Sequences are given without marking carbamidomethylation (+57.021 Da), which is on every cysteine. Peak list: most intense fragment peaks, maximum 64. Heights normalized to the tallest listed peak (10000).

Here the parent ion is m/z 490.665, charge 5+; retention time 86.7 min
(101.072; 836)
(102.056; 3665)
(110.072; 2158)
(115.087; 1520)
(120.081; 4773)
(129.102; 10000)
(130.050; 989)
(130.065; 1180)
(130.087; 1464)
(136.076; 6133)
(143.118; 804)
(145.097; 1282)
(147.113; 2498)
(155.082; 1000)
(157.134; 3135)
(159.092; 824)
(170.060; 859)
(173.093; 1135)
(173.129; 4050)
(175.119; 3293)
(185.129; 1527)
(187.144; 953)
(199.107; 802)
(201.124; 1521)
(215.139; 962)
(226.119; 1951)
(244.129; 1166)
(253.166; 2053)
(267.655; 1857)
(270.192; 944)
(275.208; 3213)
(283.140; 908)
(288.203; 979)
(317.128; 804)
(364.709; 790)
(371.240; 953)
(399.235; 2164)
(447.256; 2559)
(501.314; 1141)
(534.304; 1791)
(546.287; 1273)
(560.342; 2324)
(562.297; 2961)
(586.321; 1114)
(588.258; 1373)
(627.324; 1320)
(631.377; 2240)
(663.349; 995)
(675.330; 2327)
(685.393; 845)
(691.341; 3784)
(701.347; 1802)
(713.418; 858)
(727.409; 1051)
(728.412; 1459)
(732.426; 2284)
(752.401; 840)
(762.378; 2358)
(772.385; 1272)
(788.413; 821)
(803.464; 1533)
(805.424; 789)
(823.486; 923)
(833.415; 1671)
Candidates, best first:
* LREYEAALN(deam)SKDAALATALGDKK [0.99]
PTMs: deamidation on N9
Explained intensity: 52%
Backbone bonds with an ion: 14 of 22
Source protein: Lamin-B1 (LMNB1, P20700)
Taxon: Homo sapiens
Fragment ions:
immonium E 102.056
y1-H2O 129.102
y1-NH3 130.087
immonium Y 136.076
y1 147.113
int(ATA-H2O) 226.119
int(ATA) 244.129
b2-NH3 253.166
b2 270.192
y2 275.208
a3 371.240
b3 399.235
y4 447.256
a4 534.304
y5 560.342
b4 562.297
y6 631.377
a5 663.349
b5 691.341
y7 732.426
y15^2 752.401
b6 762.378
y8 803.464
a7 805.424
b7 833.415

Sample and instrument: Sample organism: Homo sapiens. Conditions of this sample: material: peripheral blood mononuclear cells; treatment: inflammatory stimulation plus dexamethasone; extract: nuclear proteins; method: Q Exactive LC-MS/MS. For digestion, trypsin was used. Precursors were fragmented using HCD.